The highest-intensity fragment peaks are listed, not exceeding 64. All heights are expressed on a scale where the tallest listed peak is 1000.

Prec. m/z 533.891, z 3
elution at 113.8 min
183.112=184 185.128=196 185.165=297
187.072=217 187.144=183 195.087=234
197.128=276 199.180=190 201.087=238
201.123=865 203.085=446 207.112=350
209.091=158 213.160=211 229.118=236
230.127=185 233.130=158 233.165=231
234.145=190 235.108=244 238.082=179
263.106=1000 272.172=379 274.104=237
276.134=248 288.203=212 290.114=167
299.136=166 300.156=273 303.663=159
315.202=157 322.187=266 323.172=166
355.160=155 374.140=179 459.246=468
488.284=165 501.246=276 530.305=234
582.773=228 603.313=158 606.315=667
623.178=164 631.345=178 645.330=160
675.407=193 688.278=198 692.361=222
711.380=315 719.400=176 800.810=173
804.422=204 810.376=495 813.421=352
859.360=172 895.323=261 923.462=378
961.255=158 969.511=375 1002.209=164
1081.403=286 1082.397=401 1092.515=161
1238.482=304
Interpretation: M[+15.9949]MNDDEELFHFR
Estimated confidence: 0.50
Lower-ranked matches: MM[+15.9949]NDDEELFHFR (0.40)
Localization is not certain.
From protein: DNA mismatch repair protein MutL (mutL, Q8KAX3) | Taxon: Chlorobaculum tepidum | Precursor neutral mass: 1598.651 Da
Marked peaks (top candidate):
322.187  y2 +FR
459.246  y3 +H
230.127  y3++
606.315  y4 +F
303.663  y4++
719.400  y5 +L
1092.515  y8 +DEE
623.178  b5

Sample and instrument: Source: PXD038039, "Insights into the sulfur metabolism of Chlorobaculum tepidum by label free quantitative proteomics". The sample comes from Chlorobaculum tepidum TLS. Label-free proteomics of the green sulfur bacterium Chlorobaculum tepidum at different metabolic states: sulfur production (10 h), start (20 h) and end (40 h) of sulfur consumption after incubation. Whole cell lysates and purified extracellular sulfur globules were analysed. Recorded for this sample: material: whole cell lysate; time: 20 hours post incubation. Cleavage enzyme: trypsin. Precursors were fragmented using HCD.